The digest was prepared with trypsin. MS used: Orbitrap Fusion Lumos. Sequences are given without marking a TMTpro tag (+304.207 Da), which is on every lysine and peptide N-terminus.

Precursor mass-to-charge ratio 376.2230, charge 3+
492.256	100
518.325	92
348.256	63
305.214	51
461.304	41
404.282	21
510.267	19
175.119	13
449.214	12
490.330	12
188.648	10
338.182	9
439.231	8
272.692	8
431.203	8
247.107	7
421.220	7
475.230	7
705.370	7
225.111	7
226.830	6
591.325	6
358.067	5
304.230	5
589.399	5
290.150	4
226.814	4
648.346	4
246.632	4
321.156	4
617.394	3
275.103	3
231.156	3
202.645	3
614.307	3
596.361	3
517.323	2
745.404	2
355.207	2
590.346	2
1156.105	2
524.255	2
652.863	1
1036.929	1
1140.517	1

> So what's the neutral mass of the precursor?
The neutral mass is 1125.647 Da, from (m/z − 1.00728) × 3.

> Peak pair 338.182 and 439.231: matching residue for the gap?
The observed gap, 101.049, agrees with the residue mass of threonine (T), 101.048.

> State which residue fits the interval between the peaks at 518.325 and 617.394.
The spacing comes out at 99.069. That corresponds to valine (V), residue mass 99.068.

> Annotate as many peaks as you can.
175.119 [y(1) +R]; 338.182 [y(2) +Y]; 439.231 [y(3) +T]; 510.267 [y(4) +A]; 404.282 [b(1) +V]; 461.304 [b(2) +G]; 518.325 [b(3) +G]; 617.394 [b(4) +V]; 321.156 [y(2)-NH3]; 421.220 [y(3)-H2O]; 492.256 [y(4)-H2O]; 246.632 [y(4)-H2O^2]; 591.325 [y(5)-H2O]; 648.346 [y(6)-H2O]; 705.370 [y(7)-H2O]; 490.330 [a(3)]; 589.399 [a(4)]; 305.214 [whole tag]

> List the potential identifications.
VGGVATYR (firm)

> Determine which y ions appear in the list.
y1, y2, y3 and y4.